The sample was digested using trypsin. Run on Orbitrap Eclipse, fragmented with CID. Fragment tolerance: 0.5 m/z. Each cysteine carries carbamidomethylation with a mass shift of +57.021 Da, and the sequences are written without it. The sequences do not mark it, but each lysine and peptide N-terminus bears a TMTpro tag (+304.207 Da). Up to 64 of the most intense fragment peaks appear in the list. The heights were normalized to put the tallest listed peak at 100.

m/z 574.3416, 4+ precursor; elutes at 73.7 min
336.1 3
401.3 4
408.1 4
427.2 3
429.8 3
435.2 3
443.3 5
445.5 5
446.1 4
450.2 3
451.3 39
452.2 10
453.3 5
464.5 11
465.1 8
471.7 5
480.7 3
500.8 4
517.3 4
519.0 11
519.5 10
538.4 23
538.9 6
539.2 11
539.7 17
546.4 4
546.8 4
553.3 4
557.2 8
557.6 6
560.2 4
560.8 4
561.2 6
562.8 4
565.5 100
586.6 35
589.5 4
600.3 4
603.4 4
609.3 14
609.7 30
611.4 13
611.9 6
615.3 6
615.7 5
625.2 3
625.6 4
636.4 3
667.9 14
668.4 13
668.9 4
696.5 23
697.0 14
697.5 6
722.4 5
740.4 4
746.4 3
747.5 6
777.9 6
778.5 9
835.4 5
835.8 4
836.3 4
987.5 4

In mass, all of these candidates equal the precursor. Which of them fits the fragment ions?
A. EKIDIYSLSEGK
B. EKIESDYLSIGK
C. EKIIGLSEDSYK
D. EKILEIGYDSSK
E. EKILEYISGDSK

The answer is D, EKILEIGYDSSK. Matching the b and y ions to the spectrum gives 1 for A, 1 for B, 4 for C, 11 for D and 4 for E.

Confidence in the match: 0.99
Identified fragments:
451.3	y1
452.2	y1 iso1
538.4	y2
611.4	b5++
667.9	b6++
696.5	b7++
740.4	y4